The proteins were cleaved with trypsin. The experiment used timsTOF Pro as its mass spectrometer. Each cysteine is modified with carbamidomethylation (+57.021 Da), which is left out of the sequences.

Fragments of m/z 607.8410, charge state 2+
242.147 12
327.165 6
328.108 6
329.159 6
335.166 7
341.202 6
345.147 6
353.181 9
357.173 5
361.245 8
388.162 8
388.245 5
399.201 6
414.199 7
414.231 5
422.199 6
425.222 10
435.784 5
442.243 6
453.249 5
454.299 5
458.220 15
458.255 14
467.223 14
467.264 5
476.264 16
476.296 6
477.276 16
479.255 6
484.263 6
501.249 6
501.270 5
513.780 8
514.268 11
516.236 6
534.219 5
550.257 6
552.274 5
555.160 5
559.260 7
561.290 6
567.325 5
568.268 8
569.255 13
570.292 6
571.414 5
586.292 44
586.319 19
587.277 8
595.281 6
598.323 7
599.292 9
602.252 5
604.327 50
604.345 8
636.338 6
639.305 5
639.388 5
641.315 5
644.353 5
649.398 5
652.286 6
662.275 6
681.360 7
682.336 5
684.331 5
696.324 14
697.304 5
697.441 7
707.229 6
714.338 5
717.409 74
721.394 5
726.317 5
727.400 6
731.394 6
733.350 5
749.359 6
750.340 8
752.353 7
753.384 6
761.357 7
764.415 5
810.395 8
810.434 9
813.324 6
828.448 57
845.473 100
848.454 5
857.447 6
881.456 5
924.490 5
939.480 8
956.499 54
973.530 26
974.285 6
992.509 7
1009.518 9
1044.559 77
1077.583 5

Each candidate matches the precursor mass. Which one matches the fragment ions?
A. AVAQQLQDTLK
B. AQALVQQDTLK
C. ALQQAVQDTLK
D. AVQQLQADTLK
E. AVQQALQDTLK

A = AVAQQLQDTLK.

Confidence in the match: firm
Matched peaks: 361.245 = y3 | 476.264 = y4 | 604.327 = y5 | 717.409 = y6 | 845.473 = y7 | 973.530 = y8 | 1044.559 = y9 | 242.147 = b3 | 458.255 = y4-18 | 586.319 = y5-18 | 828.448 = y7-17 | 414.231 = y7-18^2 | 956.499 = y8-17 | 513.780 = y9-18^2 | 514.268 = y9-17^2 | 353.181 = b4-17 | 721.394 = b7-18 | 357.173 = internal LQD | 458.220 = internal LQDT